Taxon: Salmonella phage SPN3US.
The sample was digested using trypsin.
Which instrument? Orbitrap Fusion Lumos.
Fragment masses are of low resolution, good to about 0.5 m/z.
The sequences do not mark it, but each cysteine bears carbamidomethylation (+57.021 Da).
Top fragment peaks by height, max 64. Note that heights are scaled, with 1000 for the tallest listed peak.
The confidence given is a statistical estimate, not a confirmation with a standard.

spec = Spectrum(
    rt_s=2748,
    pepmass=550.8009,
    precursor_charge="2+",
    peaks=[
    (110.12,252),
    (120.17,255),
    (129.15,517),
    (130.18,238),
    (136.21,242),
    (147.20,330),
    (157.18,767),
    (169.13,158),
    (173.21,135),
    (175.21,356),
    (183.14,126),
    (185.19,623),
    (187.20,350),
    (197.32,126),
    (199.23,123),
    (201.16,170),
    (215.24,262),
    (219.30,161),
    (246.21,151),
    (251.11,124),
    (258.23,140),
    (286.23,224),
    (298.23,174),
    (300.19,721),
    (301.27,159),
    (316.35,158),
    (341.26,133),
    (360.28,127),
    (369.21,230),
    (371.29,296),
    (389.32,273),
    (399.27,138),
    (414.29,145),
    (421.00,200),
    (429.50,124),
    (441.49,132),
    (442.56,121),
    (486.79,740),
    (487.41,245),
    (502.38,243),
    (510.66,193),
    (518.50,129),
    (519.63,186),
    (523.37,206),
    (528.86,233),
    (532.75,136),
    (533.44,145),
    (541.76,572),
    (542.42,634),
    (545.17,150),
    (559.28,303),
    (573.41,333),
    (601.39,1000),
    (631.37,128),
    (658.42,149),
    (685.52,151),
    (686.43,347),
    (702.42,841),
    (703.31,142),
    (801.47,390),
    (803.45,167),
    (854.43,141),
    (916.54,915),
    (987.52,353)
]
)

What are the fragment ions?
- y5, 601.39
- y8, 916.54
- y6, 702.42
- a2 or y1-H2O, 157.18
- b3, 300.19
- b2, 185.19
- parent-H2O++, 541.76
- y7, 801.47
- y1, 175.21
- y9, 987.52
- a4 or y3-H2O, 371.29
- y3, 389.32
- y6 M+1, 703.31
- b4, 399.27

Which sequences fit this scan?
LADVTPDTIR
Confidence in the match: very strong
Close rivals: none

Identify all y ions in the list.
y1, y3, y5, y6, y7, y8 and y9.

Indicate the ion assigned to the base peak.
Identity of m/z 601.39: y5 - the last 5 residues (PDTIR), charge 1+.

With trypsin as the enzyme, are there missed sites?
None.